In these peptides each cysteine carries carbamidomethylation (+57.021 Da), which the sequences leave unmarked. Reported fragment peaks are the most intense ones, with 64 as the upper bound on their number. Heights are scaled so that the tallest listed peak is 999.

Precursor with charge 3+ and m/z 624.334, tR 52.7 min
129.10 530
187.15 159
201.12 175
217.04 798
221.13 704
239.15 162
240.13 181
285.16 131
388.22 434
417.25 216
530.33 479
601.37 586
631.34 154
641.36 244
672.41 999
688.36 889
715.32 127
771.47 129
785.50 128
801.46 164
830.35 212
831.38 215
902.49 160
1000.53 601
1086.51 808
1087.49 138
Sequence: KQPSSLSQDDIAALGNVK 90%
Bond coverage: 7 of 17; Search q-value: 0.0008; Source protein: Glucosyltransferase-SI (gtfC, P13470); Protein positions: 168-185; Organism: Streptococcus mutans; Precursor neutral mass: 1869.980 Da
Explained peaks:
129.10 530 y1-H2O
187.15 159 unknown
201.12 175 internal SL
217.04 798 unknown
221.13 704 b4++
239.15 162 b2-H2O
240.13 181 b2-NH3
285.16 131 internal LGN
388.22 434 unknown
417.25 216 y4
530.33 479 y5
601.37 586 y6
631.34 154 unknown
641.36 244 b6
672.41 999 y7
688.36 889 unknown
715.32 127 unknown
771.47 129 unknown
785.50 128 y8
801.46 164 unknown
830.35 212 unknown
831.38 215 unknown
902.49 160 unknown
1000.53 601 unknown
1086.51 808 b10
1087.49 138 unknown

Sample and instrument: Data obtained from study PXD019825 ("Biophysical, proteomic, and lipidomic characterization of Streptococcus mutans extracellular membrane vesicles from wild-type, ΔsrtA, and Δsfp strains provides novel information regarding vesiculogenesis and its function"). The sample comes from Streptococcus mutans serotype C. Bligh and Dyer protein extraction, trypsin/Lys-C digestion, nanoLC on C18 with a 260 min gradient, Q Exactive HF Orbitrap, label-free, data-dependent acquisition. Sample details: material: cytoplasmic membrane; medium: Terleckyj defined medium; genotype: sfp deletion. The peptides result from digestion with trypsin. Note that the instrument was Q Exactive HF.